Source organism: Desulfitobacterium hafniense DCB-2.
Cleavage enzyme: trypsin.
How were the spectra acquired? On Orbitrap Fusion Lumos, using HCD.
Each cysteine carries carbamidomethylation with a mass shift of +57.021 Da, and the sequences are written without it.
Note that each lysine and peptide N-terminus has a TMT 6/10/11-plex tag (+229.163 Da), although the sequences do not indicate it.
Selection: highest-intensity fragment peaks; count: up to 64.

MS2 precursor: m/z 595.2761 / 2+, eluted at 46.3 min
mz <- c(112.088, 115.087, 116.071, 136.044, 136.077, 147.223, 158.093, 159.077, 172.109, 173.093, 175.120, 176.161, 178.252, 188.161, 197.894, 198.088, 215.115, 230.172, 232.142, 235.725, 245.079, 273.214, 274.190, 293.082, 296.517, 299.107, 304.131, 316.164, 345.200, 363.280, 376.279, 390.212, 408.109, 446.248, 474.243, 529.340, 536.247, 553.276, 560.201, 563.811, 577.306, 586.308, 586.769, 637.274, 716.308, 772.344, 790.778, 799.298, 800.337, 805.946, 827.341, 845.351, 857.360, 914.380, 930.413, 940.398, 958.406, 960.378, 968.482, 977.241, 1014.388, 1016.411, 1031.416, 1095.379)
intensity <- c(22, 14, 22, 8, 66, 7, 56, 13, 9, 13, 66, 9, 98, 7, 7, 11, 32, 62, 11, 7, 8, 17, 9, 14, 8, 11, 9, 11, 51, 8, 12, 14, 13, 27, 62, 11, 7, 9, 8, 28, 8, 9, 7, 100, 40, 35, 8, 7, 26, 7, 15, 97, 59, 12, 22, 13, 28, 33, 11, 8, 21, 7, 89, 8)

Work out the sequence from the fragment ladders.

Converting the precursor at m/z 595.2761 (2+) to neutral mass gives 1188.538 Da.

y ions: C-terminus first, starting mass water plus a proton (19.018):
y1 175.120: +156.102 = R
y2 232.142: +57.022 = G
y4 390.212: +158.070 = a gap, perhaps A + S, or G + T
y5 553.276: +163.064 = Y
y6 716.308: +163.032 = M(+31.99)
y7 845.351: +129.043 = E
Difference between MH+ and the last y ion: 344.19 = D with the terminal +229.16

Reading the b ions from the N-terminus, with a proton (1.007) as the start:
b1 345.200: +344.193 = D with the terminal +229.16
b2 474.243: +129.043 = E
b3 637.274: +163.031 = M(+31.99)
b4 800.337: +163.063 = Y
b5 857.360: +57.023 = G
b6 958.406: +101.046 = T
Going from the last b ion to the whole peptide (MH+ minus water): 213.13 = a gap, perhaps G + R, or N + V

Peptide: DEM(+31.99)YGTGR | calculated mass: 1188.528 Da.

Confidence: 90%
Explained peaks: y1 (175.120) | y2 (232.142) | y4 (390.212) | y5 (553.276) | y6 (716.308) | y7 (845.351) | b1 (345.200) | b2 (474.243) | b3 (637.274) | b4 (800.337) | b5 (857.360) | b6 (958.406) | y1-NH3 (158.093) | y2-NH3 (215.115) | y3-NH3 (316.164) | y5-NH3 (536.247) | y7-H2O (827.341) | b6-H2O (940.398) | a2 (446.248) | a4 (772.344) | a6 (930.413) | int. GT (159.077) | int. EM(+31.99) (293.082) | imm. R-NH3 (112.088) | imm. Y (136.077) | tag ion (230.172)